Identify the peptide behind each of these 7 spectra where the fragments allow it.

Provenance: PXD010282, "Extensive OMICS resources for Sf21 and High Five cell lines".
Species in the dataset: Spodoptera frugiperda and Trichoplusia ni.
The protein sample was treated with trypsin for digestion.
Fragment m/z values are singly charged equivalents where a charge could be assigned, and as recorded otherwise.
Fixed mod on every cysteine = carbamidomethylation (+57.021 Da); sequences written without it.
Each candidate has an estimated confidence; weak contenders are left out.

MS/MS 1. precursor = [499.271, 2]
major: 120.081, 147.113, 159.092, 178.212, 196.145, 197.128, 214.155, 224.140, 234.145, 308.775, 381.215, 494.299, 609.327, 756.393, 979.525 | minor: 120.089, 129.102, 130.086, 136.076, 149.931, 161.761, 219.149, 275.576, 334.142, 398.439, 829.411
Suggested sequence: QLFDIFSK
Confidence: 99%
What each peak is: 120.081 is F immonium | 129.102 is y1-H2O | 130.086 is y1-NH3 | 147.113 is y1 | 214.155 is a2 | 224.140 is b2-H2O | 234.145 is y2 | 381.215 is y3 | 494.299 is y4 | 609.327 is y5 | 756.393 is y6

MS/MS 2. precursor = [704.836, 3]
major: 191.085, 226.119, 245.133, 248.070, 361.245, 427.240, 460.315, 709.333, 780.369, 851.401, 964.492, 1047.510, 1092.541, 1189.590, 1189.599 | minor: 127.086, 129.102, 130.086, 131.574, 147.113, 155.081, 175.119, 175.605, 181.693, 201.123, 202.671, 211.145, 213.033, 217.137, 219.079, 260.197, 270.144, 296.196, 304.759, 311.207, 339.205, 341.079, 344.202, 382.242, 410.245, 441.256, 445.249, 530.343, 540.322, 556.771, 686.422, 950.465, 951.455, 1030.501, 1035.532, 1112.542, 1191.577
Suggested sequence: no confident match

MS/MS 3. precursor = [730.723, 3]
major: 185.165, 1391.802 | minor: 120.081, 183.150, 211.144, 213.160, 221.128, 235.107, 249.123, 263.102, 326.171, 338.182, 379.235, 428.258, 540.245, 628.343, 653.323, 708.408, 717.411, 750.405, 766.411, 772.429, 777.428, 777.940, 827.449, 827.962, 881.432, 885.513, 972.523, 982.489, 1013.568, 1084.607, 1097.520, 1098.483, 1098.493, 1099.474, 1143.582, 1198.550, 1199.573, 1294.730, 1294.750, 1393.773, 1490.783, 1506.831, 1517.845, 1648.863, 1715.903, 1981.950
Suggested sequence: no reliable match

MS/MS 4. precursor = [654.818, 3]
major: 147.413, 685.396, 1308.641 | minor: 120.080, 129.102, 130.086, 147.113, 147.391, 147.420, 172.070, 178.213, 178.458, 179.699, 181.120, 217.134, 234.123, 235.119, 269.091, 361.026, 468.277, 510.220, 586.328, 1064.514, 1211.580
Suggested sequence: none found

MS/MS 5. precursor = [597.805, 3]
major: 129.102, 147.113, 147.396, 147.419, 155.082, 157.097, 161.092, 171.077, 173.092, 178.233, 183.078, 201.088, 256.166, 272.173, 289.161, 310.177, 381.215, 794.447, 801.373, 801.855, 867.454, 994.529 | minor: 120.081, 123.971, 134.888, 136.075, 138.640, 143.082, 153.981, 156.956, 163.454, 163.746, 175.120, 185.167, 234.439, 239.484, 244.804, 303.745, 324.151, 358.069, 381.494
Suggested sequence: not identified

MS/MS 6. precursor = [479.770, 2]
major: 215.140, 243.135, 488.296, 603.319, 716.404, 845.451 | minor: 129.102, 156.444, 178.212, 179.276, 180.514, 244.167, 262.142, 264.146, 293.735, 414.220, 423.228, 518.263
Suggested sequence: IELDANKR
Confidence: 80%
What each peak is: 215.140 is a2 | 243.135 is b2 | 414.220 is y7-H2O++ | 423.228 is y7++ | 488.296 is y4 | 603.319 is y5 | 716.404 is y6 | 845.451 is y7

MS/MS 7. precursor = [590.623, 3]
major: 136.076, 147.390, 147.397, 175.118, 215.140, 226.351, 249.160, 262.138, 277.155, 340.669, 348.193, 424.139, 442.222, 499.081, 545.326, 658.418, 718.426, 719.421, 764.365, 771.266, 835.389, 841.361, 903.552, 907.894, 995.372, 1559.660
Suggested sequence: no confident match